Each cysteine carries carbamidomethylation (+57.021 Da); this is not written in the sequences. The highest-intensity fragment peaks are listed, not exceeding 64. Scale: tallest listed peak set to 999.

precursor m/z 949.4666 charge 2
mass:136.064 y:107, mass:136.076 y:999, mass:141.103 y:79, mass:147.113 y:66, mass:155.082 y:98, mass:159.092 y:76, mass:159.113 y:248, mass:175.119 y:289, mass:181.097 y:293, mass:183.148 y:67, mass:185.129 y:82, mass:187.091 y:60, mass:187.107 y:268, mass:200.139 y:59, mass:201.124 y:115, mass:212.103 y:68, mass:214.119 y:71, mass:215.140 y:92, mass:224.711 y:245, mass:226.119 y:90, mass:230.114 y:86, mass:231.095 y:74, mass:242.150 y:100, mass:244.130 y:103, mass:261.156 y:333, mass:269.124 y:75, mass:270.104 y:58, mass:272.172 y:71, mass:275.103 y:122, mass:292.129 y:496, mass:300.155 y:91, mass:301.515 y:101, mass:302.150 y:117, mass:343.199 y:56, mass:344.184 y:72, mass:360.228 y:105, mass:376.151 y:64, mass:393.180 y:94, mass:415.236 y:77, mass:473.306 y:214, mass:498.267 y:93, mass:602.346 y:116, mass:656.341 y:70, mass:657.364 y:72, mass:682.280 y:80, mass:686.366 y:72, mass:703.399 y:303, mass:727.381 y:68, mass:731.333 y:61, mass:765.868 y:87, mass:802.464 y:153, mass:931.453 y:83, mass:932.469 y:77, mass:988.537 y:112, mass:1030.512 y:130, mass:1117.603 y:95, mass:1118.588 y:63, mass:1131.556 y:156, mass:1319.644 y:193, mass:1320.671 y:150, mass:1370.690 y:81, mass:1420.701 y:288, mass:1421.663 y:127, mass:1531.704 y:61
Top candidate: SVYQTSDEWVTELVNK
Estimated probability: 99%
Modifications: none; Molecular formula: C84H128N20O30; Calculated mass: 1896.9105 Da; Error: +4.3 ppm; Intensity explained: 57%; Bond coverage: 12 of 15; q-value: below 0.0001; Order taken from the database: S1-V2, Y3-Q4, S6-D7
Interpreted peaks:
mass:136.064 y:107 assignment:?, mass:136.076 y:999 assignment:imm(Y), mass:141.103 y:79 assignment:?, mass:147.113 y:66 assignment:y1, mass:155.082 y:98 assignment:?, mass:159.092 y:76 assignment:imm(W), mass:159.113 y:248 assignment:a2, mass:175.119 y:289 assignment:?, mass:181.097 y:293 assignment:?, mass:183.148 y:67 assignment:?, mass:185.129 y:82 assignment:?, mass:187.091 y:60 assignment:?, mass:187.107 y:268 assignment:b2, mass:200.139 y:59 assignment:?, mass:201.124 y:115 assignment:internal VT, mass:212.103 y:68 assignment:internal QT-H2O, mass:214.119 y:71 assignment:internal VN, mass:215.140 y:92 assignment:?, mass:224.711 y:245 assignment:?, mass:226.119 y:90 assignment:?, mass:230.114 y:86 assignment:internal QT, mass:231.095 y:74 assignment:internal TE, mass:242.150 y:100 assignment:?, mass:244.130 y:103 assignment:y2-NH3, mass:261.156 y:333 assignment:y2, mass:269.124 y:75 assignment:?, mass:270.104 y:58 assignment:?, mass:272.172 y:71 assignment:?, mass:275.103 y:122 assignment:?, mass:292.129 y:496 assignment:internal YQ, mass:300.155 y:91 assignment:?, mass:301.515 y:101 assignment:?, mass:302.150 y:117 assignment:?, mass:343.199 y:56 assignment:y3-NH3, mass:344.184 y:72 assignment:internal TEL, mass:360.228 y:105 assignment:y3, mass:376.151 y:64 assignment:?, mass:393.180 y:94 assignment:internal YQT, mass:415.236 y:77 assignment:?, mass:473.306 y:214 assignment:y4, mass:498.267 y:93 assignment:?, mass:602.346 y:116 assignment:y5, mass:656.341 y:70 assignment:?, mass:657.364 y:72 assignment:?, mass:682.280 y:80 assignment:?, mass:686.366 y:72 assignment:y6-NH3, mass:703.399 y:303 assignment:y6, mass:727.381 y:68 assignment:?, mass:731.333 y:61 assignment:?, mass:765.868 y:87 assignment:y13-H2O 2+, mass:802.464 y:153 assignment:y7, mass:931.453 y:83 assignment:?, mass:932.469 y:77 assignment:?, mass:988.537 y:112 assignment:y8, mass:1030.512 y:130 assignment:?, mass:1117.603 y:95 assignment:y9, mass:1118.588 y:63 assignment:?, mass:1131.556 y:156 assignment:?, mass:1319.644 y:193 assignment:y11, mass:1320.671 y:150 assignment:?, mass:1370.690 y:81 assignment:?, mass:1420.701 y:288 assignment:y12, mass:1421.663 y:127 assignment:?, mass:1531.704 y:61 assignment:y13-NH3

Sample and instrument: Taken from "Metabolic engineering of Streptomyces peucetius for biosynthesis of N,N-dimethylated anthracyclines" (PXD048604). Biological source: Streptomyces peucetius subsp. caesius. Peptides were produced with trypsin as the protease. MS2 spectra: HCD, acquired on Q Exactive HF.